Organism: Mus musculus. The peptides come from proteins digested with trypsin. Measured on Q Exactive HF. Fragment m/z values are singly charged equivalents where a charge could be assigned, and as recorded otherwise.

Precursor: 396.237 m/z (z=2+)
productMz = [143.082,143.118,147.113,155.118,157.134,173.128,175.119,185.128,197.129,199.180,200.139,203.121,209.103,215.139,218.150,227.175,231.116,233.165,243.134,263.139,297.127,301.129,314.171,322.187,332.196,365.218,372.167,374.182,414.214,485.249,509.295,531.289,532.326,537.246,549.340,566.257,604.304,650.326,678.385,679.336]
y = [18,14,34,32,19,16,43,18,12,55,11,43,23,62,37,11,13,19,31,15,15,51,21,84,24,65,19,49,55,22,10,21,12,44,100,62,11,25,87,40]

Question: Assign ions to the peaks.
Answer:
  147.113 y_1
  218.150 y_2
  365.218 y_3
  549.340 y_5
  678.385 y_6
  243.134 b_2
  314.171 b_3
  200.139 y_2-H2O
  215.139 a_2
  332.196 internal AIF

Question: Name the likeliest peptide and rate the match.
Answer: IEAIFAK
Est. probability: 95%